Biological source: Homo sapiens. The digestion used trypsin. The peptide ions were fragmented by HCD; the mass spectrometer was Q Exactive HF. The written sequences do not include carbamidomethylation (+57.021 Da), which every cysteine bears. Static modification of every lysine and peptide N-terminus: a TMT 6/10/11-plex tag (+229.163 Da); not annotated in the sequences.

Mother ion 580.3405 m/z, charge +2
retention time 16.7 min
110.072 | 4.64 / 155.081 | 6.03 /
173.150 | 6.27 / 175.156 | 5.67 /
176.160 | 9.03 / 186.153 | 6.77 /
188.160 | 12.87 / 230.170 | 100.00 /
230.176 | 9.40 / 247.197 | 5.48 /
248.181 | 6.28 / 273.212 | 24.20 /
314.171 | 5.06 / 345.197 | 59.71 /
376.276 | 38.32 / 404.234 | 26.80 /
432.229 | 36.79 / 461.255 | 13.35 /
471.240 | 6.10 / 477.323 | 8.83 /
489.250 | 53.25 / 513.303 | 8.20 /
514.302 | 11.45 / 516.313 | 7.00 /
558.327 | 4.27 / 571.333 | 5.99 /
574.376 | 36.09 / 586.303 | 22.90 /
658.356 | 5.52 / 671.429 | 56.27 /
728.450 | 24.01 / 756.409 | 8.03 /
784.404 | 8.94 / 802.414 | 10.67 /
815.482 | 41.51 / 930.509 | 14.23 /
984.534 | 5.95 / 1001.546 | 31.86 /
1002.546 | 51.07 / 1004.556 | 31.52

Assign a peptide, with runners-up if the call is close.
DSGPPTK (high)

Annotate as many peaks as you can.
- y1, 376.28
- y2, 477.32
- y3, 574.38
- y4, 671.43
- y5, 728.45
- y6, 815.48
- b1, 345.20
- b2, 432.23
- b3, 489.25
- b4, 586.30
- b6, 784.40
- b3-H2O, 471.24
- a2, 404.23
- a3, 461.26
- a6, 756.41
- p-H2O²⁺, 571.33
- internal GP, 155.08
- tag ion, 230.17

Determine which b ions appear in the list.
b1, b2, b3, b4 and b6.